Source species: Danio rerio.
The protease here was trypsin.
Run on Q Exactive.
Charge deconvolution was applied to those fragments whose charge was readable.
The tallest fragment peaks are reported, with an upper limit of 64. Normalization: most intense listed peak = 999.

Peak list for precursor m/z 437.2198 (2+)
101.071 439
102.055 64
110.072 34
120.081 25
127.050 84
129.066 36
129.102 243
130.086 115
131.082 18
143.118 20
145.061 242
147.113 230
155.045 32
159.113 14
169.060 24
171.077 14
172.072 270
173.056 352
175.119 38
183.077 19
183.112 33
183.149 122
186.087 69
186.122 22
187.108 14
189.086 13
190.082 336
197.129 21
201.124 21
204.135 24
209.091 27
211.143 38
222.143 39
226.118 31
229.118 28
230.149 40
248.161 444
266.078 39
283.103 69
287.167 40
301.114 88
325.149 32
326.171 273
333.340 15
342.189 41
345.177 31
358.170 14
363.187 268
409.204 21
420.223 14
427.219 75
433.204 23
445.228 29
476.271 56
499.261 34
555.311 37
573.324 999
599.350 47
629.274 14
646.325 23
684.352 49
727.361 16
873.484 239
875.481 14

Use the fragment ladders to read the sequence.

At charge 2+, a precursor m/z of 437.2198 gives a neutral mass of 872.425 Da.

y-ion series, C-terminus onward, starting at 19.018 (water plus a proton):
y1 147.113: +128.095 = K
y2 248.161: +101.048 = T
y3 363.187: +115.026 = D
y4 476.271: +113.084 = L/I
y5 573.324: +97.053 = P
Between the last y ion and the whole peptide (MH+): 300.11 = possibly H + Y, or N + W (order not shown)

Beginning at a proton (1.007), read the b ions from the N-terminus:
b2 173.056: +172.049 = possibly D + G (order not shown)
b3 301.114: +128.058 = Q

Sequence with mass gaps: {172.049}QPLDTK. Mass does not tell L from I, so L stands for either.

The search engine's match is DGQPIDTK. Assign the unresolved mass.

Gap 172.049 -> DG (172.048)
Peptide mass: 872.424 Da (calculated).

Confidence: 99%
Fragment matches: y1 (147.11), y2 (248.16), y3 (363.19), y4 (476.27), y5 (573.32), y5^2 (287.17), b2 (173.06), b3 (301.11), y1-H2O (129.10), y1-NH3 (130.09), y2-H2O (230.15), y3-H2O (345.18), y5-H2O (555.31), y6-NH3 (684.35), y6-H2O^2 (342.19), b2-H2O (155.05), b3-H2O (283.10), a2 (145.06), int(PI-CO) (183.15), int(GQ) (186.09), int(ID-CO) (201.12), int(PI) (211.14), int(QP) (226.12), int(ID) (229.12), int(PID) (326.17), int(PIDT) (427.22), immonium Q (101.07)